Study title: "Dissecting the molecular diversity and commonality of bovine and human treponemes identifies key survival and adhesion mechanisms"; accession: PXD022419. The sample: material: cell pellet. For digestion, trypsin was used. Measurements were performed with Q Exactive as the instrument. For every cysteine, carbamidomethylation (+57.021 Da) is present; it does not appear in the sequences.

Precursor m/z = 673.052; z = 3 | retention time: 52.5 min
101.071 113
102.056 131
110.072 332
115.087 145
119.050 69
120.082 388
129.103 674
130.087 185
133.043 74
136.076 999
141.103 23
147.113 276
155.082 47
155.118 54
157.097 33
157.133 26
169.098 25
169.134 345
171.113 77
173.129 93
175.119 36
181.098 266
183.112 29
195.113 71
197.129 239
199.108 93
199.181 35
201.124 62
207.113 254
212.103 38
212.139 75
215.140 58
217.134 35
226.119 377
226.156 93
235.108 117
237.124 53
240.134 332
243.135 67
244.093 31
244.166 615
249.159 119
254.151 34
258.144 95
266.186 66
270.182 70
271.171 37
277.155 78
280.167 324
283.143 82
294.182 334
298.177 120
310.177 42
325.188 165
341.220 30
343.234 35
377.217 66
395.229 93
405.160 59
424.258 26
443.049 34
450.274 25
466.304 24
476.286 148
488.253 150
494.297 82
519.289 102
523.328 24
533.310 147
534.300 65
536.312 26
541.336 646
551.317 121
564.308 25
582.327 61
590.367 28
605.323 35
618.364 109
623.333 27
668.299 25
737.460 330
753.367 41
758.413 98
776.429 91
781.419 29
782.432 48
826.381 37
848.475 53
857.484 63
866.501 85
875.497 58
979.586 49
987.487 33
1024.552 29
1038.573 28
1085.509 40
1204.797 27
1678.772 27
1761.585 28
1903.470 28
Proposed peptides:
1. EKPPVPQVYLEPVPTVPK 0.99
Elemental formula: C96H153N21O26
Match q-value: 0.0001
Order not shown by the fragments: E1-K2, P3-V5, P6-Q7, P12-V13, P14-T15
Marked peaks: 147.113 -> y1, 244.166 -> y2, 343.234 -> y3, 541.336 -> y5, 271.171 -> y5++, 737.460 -> y7, 866.501 -> y8, 979.586 -> y9, 258.144 -> b2, 551.317 -> b5, 776.429 -> b7, 875.497 -> b8, 1038.573 -> b9, 129.103 -> y1-H2O, 130.087 -> y1-NH3, 226.156 -> y2-H2O, 523.328 -> y5-H2O, 240.134 -> b2-H2O, 169.098 -> b3-H2O++, 533.310 -> b5-H2O, 534.300 -> b5-NH3, 758.413 -> b7-H2O, 857.484 -> b8-H2O, 102.056 -> a1, 280.167 -> internal VPT-H2O, 294.182 -> internal PPV, 298.177 -> internal VPT, 325.188 -> internal VPQ, 395.229 -> internal PVPT, 424.258 -> internal VPQV, 488.253 -> internal PQVY, 494.297 -> internal PVPTV, 519.289 -> internal PPVPQ, 618.364 -> internal PPVPQV, 101.071 -> immonium Q, 136.076 -> immonium Y